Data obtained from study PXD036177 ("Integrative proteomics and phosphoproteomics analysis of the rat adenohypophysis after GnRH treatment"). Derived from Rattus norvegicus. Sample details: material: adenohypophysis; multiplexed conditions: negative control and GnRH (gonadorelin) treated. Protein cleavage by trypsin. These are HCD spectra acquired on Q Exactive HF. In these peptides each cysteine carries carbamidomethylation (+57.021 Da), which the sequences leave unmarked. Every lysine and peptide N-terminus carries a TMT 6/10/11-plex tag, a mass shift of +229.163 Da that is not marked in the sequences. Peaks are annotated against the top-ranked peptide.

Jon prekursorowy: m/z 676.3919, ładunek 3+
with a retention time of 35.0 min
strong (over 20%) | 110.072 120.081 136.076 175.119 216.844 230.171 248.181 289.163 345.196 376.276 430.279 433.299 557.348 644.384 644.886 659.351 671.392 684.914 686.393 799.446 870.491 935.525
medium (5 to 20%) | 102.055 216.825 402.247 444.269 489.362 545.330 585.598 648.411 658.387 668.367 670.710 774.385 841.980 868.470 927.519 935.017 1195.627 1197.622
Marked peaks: y1 +R 175.119, y4 +AAI 430.279, y6 +ND 659.351, y7 +D 774.385, y10++ +PIK 671.392, y13++ +VIE 841.980, b1 +D 345.196, b2 +V 444.269, b3 +I 557.348, b4 +E 686.393, b8++ 684.914, b10++ +ND 799.446, b12++ +AA 870.491, parent-NH3+++ 670.710, imm(E) 102.055, whole tag 230.171
Proposed peptides:
1. DVIEPIKDNDAAIR (0.99)
Modifications: only the fixed ones